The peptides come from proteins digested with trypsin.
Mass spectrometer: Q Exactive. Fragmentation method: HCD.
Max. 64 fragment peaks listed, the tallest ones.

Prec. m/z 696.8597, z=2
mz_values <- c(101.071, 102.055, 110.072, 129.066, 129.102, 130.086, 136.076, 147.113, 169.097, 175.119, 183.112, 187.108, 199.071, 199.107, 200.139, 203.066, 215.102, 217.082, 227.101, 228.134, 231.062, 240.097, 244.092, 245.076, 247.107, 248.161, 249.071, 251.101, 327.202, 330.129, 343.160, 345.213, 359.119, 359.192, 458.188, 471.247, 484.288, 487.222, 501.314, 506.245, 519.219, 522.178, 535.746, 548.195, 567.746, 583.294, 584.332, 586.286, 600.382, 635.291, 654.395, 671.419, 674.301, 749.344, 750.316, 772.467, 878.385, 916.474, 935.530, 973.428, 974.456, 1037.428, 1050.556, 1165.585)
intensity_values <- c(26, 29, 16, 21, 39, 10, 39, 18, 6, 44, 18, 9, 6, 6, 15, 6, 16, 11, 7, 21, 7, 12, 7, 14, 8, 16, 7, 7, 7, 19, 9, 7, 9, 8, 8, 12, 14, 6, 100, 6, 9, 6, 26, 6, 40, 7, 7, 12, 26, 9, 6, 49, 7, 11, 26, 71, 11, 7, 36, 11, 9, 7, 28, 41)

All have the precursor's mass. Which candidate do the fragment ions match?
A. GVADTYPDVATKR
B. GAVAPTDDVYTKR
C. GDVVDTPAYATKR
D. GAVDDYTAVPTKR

Answer: D
Matched b and y ions per candidate: 6 for A, 5 for B, 1 for C and 13 for D.

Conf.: near certain, 99%
Peak identities:
a2	101.071
b2	129.066
Y immonium	136.076
y1	175.119
int(VD-CO)	187.108
int(PT)	199.107
a3	200.139
int(DD-CO)	203.066
int(VD)	215.102
b3	228.134
int(DD)	231.062
int(PTK)	327.202
int(VDD)	330.129
b4	343.160
b5	458.188
y4-NH3	484.288
y4	501.314
y10++	583.294
y5	600.382
y6-NH3	654.395
y6	671.419
y7	772.467
y8	935.530
y9	1050.556
y10	1165.585